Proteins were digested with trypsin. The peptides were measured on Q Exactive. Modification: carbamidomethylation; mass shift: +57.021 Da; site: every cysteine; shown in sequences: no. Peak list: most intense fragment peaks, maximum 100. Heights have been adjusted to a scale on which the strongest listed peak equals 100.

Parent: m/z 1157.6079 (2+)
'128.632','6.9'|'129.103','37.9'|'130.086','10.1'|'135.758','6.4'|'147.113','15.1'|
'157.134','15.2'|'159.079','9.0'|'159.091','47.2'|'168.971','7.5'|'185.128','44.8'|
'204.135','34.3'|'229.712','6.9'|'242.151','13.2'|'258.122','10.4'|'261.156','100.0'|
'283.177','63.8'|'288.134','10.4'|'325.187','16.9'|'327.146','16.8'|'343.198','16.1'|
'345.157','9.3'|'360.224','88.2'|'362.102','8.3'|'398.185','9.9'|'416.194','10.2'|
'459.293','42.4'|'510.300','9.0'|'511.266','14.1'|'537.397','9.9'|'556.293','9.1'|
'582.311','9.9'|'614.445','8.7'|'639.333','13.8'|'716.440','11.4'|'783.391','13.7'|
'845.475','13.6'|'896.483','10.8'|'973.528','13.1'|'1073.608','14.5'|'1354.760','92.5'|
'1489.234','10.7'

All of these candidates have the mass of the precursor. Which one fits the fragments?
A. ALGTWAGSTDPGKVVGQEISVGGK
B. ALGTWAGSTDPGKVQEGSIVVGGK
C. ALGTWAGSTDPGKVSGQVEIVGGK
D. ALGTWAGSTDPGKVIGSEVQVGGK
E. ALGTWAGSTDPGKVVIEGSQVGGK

Result: B, ALGTWAGSTDPGKVQEGSIVVGGK.

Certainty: 99%
Peak identities:
| m/z | ion |
|---|---|
| 147.113 | y1 |
| 204.135 | y2 |
| 261.156 | y3 |
| 360.224 | y4 |
| 459.293 | y5 |
| 716.440 | y8 |
| 845.475 | y9 |
| 973.528 | y10 |
| 1354.760 | y14 |
| 185.128 | b2 |
| 242.151 | b3 |
| 343.198 | b4 |
| 129.103 | y1-H2O |
| 130.086 | y1-NH3 |
| 325.187 | b4-H2O |
| 511.266 | b5-H2O |
| 582.311 | b6-H2O |
| 639.333 | b7-H2O |
| 157.134 | a2 |
| 258.122 | int WA |
| 283.177 | int PGK |
| 288.134 | int TW |
| 327.146 | int GTW-H2O |
| 345.157 | int GTW |
| 416.194 | int GTWA |
| 159.091 | W immonium |